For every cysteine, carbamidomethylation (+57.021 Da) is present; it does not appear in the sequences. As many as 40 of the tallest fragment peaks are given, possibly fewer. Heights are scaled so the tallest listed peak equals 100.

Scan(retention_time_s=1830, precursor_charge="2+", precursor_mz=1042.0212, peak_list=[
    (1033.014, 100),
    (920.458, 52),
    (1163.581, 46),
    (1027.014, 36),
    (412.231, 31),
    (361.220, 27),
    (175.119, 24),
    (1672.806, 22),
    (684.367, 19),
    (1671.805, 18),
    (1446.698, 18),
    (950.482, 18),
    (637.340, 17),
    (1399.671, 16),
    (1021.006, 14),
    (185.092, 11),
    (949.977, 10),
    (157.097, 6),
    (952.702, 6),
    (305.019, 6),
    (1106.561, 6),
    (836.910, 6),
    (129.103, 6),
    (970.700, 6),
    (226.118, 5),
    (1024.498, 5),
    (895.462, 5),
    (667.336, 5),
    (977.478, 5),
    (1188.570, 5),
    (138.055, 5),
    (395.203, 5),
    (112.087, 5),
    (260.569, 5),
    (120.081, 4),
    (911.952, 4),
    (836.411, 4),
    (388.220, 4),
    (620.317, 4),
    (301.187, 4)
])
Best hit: SPARPQPGEGPGGPGGPPEVSR
Assignment confidence: 90%
Modified residues: none
Formula: C88H139N29O30
Share of listed intensity explained: 82%
Protein's organism: Homo sapiens
Order not fixed by the main ion series: S1-P2, A3-R4, P5-Q6, P7-E9, P11-G13, P14-G16, P17-E19, V20-S21
Fragment assignments:
m/z 112.087: R-NH3 immonium
m/z 157.097: a2
m/z 175.119: y1
m/z 185.092: b2
m/z 226.118: internal PQ
m/z 361.220: y3
m/z 395.203: b4-NH3
m/z 412.231: b4
m/z 620.317: b6-NH3
m/z 637.340: b6
m/z 667.336: y6-NH3
m/z 684.367: y6
m/z 836.411: y18²⁺
m/z 836.910: y18²⁺ iso1
m/z 895.462: y9
m/z 920.458: b9
m/z 949.977: y20²⁺
m/z 950.482: y20²⁺ iso1
m/z 977.478: b10
m/z 1033.014: parent-H2O²⁺
m/z 1106.561: y12
m/z 1163.581: y13
m/z 1188.570: b13
m/z 1399.671: b16
m/z 1446.698: y16
m/z 1671.805: y18
m/z 1672.806: y18 iso1

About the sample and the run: Species: Homo sapiens. The sample: material: kidney tissue; method: LC-MS/MS, Q Exactive HF. The digest was prepared with trypsin. Fragmentation type: HCD.